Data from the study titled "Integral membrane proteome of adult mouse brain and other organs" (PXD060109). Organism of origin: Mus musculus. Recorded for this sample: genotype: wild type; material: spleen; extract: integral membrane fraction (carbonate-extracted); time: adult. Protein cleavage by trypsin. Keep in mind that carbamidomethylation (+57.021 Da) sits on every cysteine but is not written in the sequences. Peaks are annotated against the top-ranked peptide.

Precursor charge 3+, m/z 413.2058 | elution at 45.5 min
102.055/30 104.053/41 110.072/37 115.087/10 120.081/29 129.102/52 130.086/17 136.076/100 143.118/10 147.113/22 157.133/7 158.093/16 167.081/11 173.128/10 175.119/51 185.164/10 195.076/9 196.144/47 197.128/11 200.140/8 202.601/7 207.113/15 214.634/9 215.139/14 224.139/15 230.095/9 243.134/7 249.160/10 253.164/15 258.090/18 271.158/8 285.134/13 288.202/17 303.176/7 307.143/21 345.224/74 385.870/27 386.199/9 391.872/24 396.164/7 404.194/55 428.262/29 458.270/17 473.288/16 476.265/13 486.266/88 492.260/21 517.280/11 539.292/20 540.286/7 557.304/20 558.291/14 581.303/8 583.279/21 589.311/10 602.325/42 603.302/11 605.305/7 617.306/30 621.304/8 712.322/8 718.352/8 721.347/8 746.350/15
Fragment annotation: 486.266 (b4) | 345.224 (y3) | 175.119 (y1) | 104.053 (immonium M) | 617.306 (b5) | 102.055 (immonium E) | 428.262 (y4-CH4SO) | 391.872 (prec-CH4SO 3+) | 492.260 (y4) | 557.304 (y5-CH4SO) | 288.202 (y2) | 458.270 (a4) | 158.093 (y1-NH3) | 746.350 (b6) | 253.164 (b2-NH3) | 589.311 (a5) | 621.304 (y5) | 718.352 (a6)
Top candidate: LRSEMEM[+15.9949]GLR
Conf.: secure
PTMs: oxidation on M7; Formula: C49H88N16O17S2; Calculated monoisotopic mass: 1236.5955 Da; Precursor mass error: +0.1 ppm; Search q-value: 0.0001; Taxon: Mus musculus; Measured neutral mass: 1236.596 Da